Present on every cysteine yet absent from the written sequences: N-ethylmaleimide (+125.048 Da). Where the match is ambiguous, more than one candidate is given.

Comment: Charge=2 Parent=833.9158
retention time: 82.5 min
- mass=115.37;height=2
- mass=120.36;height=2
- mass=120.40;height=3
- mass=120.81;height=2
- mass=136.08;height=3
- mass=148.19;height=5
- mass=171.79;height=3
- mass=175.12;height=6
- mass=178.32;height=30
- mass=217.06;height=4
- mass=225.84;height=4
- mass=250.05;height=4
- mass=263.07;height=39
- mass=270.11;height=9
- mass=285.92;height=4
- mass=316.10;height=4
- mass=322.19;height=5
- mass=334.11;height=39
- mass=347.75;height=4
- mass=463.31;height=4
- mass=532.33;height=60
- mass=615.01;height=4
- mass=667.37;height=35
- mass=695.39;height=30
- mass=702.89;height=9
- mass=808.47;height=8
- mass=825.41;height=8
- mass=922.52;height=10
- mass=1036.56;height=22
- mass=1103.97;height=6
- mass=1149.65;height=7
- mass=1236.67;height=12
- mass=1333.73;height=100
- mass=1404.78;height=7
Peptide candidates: {"M(ox)DAPSLNNLYPIFR": "99%"}
PTMs: oxidation on M1 | Monoisotopic mass: 1665.8185 Da | Cleavages seen: 11 of 13 | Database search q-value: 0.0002 | Protein match: Uncharacterized protein (FGENESH: predicted gene_10.91, A0A0K3CKD2) | Taxon: Rhodotorula toruloides | Measured neutral mass: 1665.817 Da
What each peak is:
136.08  imm Y
175.12  y1
263.07  b2
270.11  b3-CH4SO
316.10  b3-H2O
322.19  y2
334.11  b3
532.33  y4
667.37  y11++
695.39  y5
702.89  y12++
808.47  y6
825.41  prec-NH3++
922.52  y7
1036.56  y8
1149.65  y9
1236.67  y10
1333.73  y11
1404.78  y12

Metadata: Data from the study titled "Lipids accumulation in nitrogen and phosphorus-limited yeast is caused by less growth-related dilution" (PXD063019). Species listed for the study: Yarrowia lipolytica and Rhodotorula toruloides. Peptides were generated by digestion with trypsin. Dissociation method: HCD.